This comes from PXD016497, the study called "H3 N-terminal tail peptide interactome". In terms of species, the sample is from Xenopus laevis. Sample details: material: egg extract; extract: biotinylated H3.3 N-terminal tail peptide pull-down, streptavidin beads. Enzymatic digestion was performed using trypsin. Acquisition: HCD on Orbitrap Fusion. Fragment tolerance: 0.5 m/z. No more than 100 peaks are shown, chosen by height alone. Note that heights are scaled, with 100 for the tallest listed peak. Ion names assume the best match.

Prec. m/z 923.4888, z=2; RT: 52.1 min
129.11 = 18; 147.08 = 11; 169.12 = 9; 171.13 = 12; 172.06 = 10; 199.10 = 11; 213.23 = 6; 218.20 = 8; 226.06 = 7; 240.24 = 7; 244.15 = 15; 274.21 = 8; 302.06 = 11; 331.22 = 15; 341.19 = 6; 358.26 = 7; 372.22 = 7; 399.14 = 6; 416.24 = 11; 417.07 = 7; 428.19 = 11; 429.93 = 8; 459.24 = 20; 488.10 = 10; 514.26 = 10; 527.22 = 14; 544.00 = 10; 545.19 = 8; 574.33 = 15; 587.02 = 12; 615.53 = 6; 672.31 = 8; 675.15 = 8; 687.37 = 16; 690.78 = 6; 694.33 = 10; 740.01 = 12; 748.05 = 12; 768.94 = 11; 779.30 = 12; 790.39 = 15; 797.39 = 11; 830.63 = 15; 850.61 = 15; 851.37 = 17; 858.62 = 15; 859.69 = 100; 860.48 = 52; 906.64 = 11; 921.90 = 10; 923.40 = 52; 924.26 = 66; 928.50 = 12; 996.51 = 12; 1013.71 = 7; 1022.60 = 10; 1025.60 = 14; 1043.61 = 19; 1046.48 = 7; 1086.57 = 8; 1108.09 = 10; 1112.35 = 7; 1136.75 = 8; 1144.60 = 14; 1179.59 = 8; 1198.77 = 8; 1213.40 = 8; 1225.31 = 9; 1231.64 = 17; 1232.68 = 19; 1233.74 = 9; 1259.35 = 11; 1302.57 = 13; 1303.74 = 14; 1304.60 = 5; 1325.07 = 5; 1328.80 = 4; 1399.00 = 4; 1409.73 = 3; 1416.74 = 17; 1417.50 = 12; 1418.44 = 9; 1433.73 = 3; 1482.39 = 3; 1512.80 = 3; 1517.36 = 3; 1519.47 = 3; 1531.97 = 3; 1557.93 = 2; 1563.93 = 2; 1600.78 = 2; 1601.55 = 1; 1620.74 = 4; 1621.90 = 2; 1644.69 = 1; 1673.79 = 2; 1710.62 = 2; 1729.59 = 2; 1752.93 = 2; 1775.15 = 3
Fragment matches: y1 = 147.08, y3 = 331.22, y4 = 459.24, y5 = 574.33, y6 = 687.37, y9 = 928.50, y10 = 1043.61, y11 = 1144.60, y12 = 1231.64, y13 = 1302.57, y14 = 1416.74, y15 = 1563.93, y16 = 1620.74, y17(2+) = 859.69, b3 = 226.06, y10-H2O = 1025.60, b6-NH3 = 527.22, b2 or y1-H2O = 129.11, b18(2+) or y17-H2O(2+) = 850.61, y16 M+1 = 1621.90
Ranking:
- GAPGFNASTDAAVLDKAIK	near certain
Molecular formula: C81H132N22O27
Calculated mass: 1844.9632 Da
Precursor error: -0.1 ppm
Cleavages seen: 14 of 18
Residues whose order the peaks leave open: G1-A2, A11-V13, A17-I18